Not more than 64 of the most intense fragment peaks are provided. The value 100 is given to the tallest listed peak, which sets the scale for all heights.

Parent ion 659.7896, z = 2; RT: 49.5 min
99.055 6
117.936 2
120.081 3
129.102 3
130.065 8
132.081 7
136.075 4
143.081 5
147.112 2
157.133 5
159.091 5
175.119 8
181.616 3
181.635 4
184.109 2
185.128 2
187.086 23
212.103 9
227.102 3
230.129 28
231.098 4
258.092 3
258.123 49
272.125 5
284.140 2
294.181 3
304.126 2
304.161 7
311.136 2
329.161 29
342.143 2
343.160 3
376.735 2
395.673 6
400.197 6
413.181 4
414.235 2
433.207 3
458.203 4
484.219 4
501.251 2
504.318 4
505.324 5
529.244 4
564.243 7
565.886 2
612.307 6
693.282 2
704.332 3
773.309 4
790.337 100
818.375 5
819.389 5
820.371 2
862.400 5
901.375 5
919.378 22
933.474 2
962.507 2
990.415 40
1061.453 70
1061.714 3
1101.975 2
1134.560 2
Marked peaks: y6 (790.337), y9 (1061.453), b2 (258.123), y8 (990.415), b3 (329.161), a2 (230.129), y7 (919.378), y1 (175.119), y4 (564.243), y2 (304.161), y6++ (395.673), b4 (400.197), int AAE (272.125), Imm-W (159.091), int AA (143.081), y7-H2O (901.375), y6-NH3 (773.309), int WAAE (458.203), b5 (529.244), int EP (227.102), y3 (433.207), y5 (693.282)
Sequence: AWAAEPEMEER (almost certain)
PTMs: none; Mass error: -1.0 ppm; Matched intensity: 71%; Bond coverage: 9 of 10; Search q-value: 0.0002; Observed mass: 1317.565 Da

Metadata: In terms of species, the sample is from Arabidopsis thaliana. Recorded for this sample: genotype: DCS2 overexpression (YFP tag); treatment: immunoprecipitation bait DCS2 (YFP tag). The sample was digested using trypsin. Fragmentation: HCD; instrument: Orbitrap Fusion.